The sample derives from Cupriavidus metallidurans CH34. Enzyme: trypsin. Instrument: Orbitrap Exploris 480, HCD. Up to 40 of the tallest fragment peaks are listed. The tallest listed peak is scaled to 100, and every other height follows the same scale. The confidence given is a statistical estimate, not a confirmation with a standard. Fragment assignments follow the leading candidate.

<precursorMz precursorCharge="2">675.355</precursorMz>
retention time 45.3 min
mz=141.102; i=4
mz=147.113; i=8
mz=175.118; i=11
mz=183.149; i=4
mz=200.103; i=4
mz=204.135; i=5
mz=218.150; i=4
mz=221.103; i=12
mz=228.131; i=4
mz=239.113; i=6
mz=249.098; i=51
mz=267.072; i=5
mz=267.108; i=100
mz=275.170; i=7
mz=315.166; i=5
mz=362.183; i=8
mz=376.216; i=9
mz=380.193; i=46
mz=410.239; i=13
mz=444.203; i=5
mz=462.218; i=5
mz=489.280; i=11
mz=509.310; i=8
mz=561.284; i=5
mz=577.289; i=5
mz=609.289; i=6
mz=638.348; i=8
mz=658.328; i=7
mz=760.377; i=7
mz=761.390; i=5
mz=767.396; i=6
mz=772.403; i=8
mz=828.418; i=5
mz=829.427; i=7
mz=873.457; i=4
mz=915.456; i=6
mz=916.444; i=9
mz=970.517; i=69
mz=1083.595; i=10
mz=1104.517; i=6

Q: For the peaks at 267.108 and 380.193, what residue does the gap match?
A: For a gap of 113.085, the match is leucine or isoleucine (L/I), with residue mass 113.084.

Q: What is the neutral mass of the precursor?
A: 1348.695 Da, from (m/z − 1.00728) × 2.

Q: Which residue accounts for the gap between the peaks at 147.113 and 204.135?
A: The observed gap, 57.022, agrees with the residue mass of glycine (G), 57.021.

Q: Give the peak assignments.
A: 147.113 is y1, 204.135 is y2, 462.218 is y4, 561.284 is y5, 760.377 is y7, 873.457 is y8, 970.517 is y9, 1083.595 is y10, 267.108 is b2, 380.193 is b3, 315.166 is y3-18, 444.203 is y4-18, 249.098 is b2-18, 362.183 is b3-18, 772.403 is b7-17, 239.113 is a2, 200.103 is int(AQ), 228.131 is int(QV), 410.239 is int(PLAQ), 509.310 is int(PLAQV), 638.348 is int(PLAQVE)

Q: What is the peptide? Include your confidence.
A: EHIPLAQVEEGK, very strong, 99%

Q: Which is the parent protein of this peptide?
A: Glycolate oxidase subunit GlcD (glcD2, Q1LPB2), residues 337 to 348.

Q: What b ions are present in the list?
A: b2 and b3.